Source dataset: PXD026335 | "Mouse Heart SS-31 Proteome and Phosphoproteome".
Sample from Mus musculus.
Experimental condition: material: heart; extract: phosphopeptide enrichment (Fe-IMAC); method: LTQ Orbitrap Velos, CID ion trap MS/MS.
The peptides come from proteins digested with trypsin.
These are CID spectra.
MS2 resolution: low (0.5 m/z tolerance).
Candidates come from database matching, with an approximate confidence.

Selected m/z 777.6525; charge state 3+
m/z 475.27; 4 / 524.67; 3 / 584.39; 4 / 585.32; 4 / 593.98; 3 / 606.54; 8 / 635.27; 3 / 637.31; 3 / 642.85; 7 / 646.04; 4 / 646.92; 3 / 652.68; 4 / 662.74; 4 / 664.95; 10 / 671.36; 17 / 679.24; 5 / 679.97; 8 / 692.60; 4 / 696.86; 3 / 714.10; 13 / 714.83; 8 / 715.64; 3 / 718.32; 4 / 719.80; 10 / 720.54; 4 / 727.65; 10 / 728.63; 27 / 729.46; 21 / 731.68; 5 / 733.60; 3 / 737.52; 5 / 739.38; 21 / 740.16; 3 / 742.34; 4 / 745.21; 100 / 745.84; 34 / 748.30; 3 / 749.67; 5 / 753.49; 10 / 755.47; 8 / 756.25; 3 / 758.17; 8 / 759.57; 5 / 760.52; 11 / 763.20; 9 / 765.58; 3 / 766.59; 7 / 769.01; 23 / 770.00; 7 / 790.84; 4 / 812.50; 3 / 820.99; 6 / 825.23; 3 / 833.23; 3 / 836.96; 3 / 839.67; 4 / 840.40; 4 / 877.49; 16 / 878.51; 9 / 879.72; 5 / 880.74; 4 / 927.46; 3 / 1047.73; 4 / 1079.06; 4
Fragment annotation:
- y(3), 475.27
- y(7), 877.49
- b(11)^2, 671.36
- b(12)^2, 727.65
- b(13)-98^2, 728.63
- parent-98^3, 745.21
- y(7) M+1, 878.51
Sequence: (pyro)-QRS(ph)HSHEDEDGIVSSEYHR
Assignment confidence: 55%
Runners-up: (pyro)-QRSHS(ph)HEDEDGIVSSEYHR (confidence 45%)
Observed mass: 2329.936 Da